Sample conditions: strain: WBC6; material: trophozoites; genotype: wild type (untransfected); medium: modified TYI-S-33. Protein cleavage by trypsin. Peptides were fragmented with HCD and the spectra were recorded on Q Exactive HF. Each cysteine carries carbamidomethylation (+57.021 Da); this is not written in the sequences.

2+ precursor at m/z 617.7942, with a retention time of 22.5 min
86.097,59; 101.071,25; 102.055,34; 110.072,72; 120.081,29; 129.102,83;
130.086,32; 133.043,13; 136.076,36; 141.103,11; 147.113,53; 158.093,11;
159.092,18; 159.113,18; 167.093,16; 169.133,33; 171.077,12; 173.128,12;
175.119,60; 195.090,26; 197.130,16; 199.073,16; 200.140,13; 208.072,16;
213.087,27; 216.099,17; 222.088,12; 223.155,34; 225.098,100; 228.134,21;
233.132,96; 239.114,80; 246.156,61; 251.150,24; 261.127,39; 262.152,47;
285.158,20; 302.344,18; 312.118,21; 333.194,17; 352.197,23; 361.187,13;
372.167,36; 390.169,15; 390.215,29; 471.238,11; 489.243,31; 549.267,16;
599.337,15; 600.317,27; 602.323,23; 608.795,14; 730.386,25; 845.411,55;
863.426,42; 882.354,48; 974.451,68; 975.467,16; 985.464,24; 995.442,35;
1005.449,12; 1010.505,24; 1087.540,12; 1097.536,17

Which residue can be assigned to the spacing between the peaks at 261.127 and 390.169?
The step is 129.042; glutamate (E) has residue mass 129.043 and matches it.

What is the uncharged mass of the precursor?
1233.574 Da, where the mass equals 2 times (m/z − 1.00728).

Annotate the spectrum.
175.119 (y1+) | 246.156 (y2+) | 361.187 (y3+) | 489.243 (y4+) | 602.323 (y5+) | 730.386 (y6+) | 845.411 (y7+) | 974.451 (y8+) | 1087.540 (y9+) | 261.127 (b2+) | 390.169 (b3+) | 158.093 (y1-NH3+) | 197.130 (b2-CH4SO+) | 233.132 (a2+) | 86.097 (immonium L/I) | 101.071 (immonium Q) | 102.055 (immonium E)

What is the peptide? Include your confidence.
M[+15.9949]LEDQLQDAR
Probability: 0.90

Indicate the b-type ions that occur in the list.
b2 and b3.

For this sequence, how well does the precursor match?
The calculated m/z comes out at 617.7903, for an error of +6.4 ppm.